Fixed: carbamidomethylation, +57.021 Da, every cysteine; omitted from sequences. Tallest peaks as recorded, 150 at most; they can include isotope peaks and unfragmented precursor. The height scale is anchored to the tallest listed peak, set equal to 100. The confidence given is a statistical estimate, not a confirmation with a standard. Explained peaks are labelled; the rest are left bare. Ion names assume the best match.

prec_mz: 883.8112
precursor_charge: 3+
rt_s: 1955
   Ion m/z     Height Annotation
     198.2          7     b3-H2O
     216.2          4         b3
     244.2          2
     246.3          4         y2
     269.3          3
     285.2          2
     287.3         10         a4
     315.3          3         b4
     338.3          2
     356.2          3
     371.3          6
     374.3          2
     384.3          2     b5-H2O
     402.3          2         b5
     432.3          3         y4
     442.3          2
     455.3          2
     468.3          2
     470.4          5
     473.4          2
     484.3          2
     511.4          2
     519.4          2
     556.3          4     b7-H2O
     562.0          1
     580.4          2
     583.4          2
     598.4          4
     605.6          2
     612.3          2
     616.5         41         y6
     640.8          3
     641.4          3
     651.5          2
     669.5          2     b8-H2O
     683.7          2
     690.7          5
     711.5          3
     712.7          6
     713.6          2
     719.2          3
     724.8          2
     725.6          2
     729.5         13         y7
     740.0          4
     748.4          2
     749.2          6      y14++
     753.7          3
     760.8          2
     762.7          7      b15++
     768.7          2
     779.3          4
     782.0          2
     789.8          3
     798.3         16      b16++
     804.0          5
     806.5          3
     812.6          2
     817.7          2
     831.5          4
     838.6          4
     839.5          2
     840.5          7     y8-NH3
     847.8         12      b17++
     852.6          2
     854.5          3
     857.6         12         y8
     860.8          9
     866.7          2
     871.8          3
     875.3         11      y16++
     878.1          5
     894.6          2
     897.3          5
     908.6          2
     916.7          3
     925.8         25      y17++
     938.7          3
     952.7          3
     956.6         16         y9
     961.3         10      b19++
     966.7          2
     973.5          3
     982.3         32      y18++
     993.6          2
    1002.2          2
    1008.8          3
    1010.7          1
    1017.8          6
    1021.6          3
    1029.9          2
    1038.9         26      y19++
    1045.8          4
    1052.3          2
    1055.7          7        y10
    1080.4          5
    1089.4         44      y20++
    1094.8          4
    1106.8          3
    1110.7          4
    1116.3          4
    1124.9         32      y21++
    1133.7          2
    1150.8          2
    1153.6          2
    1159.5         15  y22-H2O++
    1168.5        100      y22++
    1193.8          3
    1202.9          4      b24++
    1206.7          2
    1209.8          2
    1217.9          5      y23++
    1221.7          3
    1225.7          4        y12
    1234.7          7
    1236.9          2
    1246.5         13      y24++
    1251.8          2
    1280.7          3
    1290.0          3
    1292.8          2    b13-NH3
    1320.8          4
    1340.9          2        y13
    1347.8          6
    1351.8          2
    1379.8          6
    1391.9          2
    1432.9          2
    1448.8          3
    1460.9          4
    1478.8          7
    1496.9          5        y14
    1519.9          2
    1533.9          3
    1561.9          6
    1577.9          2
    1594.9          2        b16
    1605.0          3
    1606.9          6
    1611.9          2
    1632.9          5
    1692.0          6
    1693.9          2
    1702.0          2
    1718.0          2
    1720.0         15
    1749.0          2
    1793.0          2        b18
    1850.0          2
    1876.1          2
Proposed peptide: ASGVSATLLTHDRDVAVVQLPSGEVK
Match confidence: 99%
Modified residues: none
Molecular formula: C114H193N33O39
Calculated mass: 2648.4133 Da
Bond coverage: 20 of 25

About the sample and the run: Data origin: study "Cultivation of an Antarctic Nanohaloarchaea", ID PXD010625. Sample details: run type: fraction series; organism: Candidatus Nanohaloarchaeum antarcticus with Halorubrum lacusprofundi (enrichment co-culture); material: cells (whole cell protein extract); extract: SDS-PAGE gel slice, in-gel trypsin digest; fraction: gel slice below 52 kDa. The digestion used trypsin. Note that the instrument was Orbitrap Fusion Lumos. MS2 resolution: low (0.5 m/z tolerance).